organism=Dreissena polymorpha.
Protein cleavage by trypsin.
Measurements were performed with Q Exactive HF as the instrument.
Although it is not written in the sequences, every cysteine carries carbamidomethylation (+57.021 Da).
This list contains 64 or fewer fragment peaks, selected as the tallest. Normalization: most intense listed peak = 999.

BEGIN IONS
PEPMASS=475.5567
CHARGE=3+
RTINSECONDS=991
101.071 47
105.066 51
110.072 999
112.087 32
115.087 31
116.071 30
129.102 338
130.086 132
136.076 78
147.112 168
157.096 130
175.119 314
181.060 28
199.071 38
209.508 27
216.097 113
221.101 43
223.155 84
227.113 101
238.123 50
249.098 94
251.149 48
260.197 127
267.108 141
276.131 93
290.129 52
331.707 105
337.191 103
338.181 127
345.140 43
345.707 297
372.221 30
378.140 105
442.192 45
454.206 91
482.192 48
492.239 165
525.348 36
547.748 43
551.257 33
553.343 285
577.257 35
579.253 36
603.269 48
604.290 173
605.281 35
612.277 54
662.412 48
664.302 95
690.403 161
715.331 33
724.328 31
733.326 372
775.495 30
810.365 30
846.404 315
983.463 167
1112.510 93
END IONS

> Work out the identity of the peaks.
* 175.119 = y1
* 338.181 = y2
* 238.123 = y3++
* 604.290 = y4
* 733.326 = y5
* 846.404 = y6
* 983.463 = y7
* 492.239 = y7++
* 1112.510 = y8
* 664.302 = y10++
* 442.192 = b4
* 579.253 = b5
* 290.129 = b5++
* 547.748 = y8-H2O++
* 612.277 = y9-NH3++
* 157.096 = a2
* 551.257 = a5
* 216.097 = internal SQ
* 223.155 = internal HL-CO
* 249.098 = internal EH-H2O
* 251.149 = internal HL
* 267.108 = internal EH
* 345.140 = internal SQE
* 101.071 = Imm-Q
* 110.072 = Imm-H
* 112.087 = Imm-R-NH3
* 136.076 = Imm-Y

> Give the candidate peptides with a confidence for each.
{"PSQEHLEEHYR": "secure, 99%"}

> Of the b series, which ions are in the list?
b4 and b5.

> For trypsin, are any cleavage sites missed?
No, none.

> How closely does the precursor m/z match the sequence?
The m/z calculates to 475.5566, so the error is +0.2 ppm.